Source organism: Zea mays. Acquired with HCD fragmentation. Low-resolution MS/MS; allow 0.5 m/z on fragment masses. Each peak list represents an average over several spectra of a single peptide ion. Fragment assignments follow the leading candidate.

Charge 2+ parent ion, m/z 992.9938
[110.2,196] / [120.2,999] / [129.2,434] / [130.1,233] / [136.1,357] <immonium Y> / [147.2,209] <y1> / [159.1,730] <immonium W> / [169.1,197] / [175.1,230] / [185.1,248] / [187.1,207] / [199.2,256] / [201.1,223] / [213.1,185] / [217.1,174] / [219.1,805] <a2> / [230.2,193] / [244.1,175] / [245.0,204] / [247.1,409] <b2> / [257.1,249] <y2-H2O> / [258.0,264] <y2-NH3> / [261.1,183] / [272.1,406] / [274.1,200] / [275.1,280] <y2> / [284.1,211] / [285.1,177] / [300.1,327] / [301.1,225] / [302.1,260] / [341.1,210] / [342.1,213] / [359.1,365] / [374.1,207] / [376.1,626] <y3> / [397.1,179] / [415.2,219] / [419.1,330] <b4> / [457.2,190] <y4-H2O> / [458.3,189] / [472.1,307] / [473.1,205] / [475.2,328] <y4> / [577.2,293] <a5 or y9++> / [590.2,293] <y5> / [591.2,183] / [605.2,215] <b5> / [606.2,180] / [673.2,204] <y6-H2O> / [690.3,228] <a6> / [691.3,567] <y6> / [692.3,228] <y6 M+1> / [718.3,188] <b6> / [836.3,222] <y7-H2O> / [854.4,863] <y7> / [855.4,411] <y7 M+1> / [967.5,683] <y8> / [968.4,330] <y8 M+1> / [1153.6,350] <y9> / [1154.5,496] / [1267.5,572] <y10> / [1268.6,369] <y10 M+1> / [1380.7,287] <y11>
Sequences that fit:
- FVGDWLNWLYTDVTQK: 99%
Modifications: none
Elemental formula: C95H133N21O26
Theoretical neutral mass: 1983.9731 Da
Explained intensity: 55%
Cleavages seen: 13 of 15